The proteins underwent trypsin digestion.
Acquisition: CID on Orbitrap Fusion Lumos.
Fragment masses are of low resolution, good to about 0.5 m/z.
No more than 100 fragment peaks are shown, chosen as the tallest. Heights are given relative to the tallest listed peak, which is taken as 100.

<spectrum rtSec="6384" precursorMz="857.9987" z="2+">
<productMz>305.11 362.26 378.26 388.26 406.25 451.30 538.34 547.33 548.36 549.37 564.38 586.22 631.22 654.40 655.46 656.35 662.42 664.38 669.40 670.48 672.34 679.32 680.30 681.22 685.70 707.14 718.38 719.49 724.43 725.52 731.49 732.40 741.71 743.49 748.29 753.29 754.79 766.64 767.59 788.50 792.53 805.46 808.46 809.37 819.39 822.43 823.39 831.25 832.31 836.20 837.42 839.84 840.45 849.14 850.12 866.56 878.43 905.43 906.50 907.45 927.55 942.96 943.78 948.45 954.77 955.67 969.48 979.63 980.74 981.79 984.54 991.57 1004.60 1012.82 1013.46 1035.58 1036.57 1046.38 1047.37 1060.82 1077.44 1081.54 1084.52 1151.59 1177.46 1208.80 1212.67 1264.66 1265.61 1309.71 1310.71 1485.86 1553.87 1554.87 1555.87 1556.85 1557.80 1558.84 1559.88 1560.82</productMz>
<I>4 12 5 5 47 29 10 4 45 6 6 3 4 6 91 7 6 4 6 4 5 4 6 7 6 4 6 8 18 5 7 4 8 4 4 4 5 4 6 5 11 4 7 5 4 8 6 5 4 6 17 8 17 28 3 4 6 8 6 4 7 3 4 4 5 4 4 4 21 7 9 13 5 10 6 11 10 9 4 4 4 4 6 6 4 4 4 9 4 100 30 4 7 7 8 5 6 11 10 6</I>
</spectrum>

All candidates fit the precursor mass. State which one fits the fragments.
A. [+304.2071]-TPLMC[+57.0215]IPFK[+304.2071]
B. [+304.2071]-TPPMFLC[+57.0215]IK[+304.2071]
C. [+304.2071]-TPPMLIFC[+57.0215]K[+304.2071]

B

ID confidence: 99%
Assignments: a1 (378.26), b1 (406.25), y1 (451.30), y2-NH3 (547.33), y2 (564.38), y8(2+) (655.46), y3 (724.43), y3 isotope (725.52), b4 (731.49), b4 isotope (732.40), y4 (837.42), prec-H2O(2+) (849.14), b5 (878.43), y5 (984.54), b6 (991.57), b7 (1151.59), y7 (1212.67), b8 (1264.66), b8 isotope (1265.61), y8 (1309.71), y8 isotope (1310.71)